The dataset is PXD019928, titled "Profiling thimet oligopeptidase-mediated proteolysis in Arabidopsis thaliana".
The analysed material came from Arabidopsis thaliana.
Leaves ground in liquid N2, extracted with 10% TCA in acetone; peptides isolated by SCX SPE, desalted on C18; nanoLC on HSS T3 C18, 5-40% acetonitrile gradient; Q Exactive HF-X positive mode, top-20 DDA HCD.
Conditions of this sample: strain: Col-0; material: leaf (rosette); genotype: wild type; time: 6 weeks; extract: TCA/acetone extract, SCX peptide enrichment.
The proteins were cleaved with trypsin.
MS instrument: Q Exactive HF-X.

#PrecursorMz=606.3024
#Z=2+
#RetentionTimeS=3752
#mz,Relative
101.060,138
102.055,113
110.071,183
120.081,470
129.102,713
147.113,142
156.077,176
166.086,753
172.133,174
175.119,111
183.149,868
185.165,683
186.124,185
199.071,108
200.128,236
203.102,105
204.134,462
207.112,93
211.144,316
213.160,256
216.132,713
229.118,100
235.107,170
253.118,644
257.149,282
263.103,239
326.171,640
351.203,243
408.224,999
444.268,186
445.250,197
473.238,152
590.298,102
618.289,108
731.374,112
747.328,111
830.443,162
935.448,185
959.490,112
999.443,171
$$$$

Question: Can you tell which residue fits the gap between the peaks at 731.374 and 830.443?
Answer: Gap: 99.069 | Match: valine (V) | Residue mass: 99.068

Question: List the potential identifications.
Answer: VLGKM(ox)EGVESF
Match confidence: 99%

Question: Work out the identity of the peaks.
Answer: {"y1": 166.086, "y2": 253.118, "y9": 999.443, "b2": 213.160, "b7": 731.374, "b8": 830.443, "b9": 959.490, "y2-H2O": 235.107, "y9-CH4SO": 935.448, "a2": 185.165, "imm E": 102.055, "imm F": 120.081}

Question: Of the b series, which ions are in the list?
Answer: b2, b7, b8 and b9.

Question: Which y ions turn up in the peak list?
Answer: y1, y2 and y9.